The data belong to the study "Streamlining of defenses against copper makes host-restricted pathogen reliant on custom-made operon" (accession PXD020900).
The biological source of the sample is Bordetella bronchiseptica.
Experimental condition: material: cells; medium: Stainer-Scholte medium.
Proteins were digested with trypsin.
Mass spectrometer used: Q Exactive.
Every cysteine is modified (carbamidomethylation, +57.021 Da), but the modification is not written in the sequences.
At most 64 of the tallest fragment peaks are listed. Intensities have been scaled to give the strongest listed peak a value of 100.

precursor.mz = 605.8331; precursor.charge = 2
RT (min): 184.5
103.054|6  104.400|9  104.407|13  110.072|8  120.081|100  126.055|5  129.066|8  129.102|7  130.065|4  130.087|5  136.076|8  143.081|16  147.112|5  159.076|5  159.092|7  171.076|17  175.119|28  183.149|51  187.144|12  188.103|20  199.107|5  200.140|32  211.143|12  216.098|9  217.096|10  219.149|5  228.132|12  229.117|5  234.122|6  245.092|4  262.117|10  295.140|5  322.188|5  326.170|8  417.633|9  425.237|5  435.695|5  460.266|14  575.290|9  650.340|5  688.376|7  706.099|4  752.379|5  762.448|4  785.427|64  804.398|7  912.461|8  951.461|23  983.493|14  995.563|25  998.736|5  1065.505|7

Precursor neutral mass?
(m/z − 1.00728) × 2 = 1209.652 Da.

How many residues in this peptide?
The peptide has 10 residues.

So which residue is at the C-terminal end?
R = arginine.

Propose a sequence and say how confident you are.
NTPIPIDVWR
Match confidence: 99%

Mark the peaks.
159.09 imm(W)
175.12 y1
188.10 a2
216.10 b2
295.14 b3-H2O
326.17 internal-PID
425.24 internal-PIDV
460.27 y3
575.29 y4
688.38 y5
785.43 y6
995.56 y8

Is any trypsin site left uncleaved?
Count: 0.

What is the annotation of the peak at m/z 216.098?
The ion b2 accounts for m/z 216.098: the first 2 residues (NT), charge 1+.

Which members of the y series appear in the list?
y1, y3, y4, y5, y6 and y8.

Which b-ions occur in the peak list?
b2.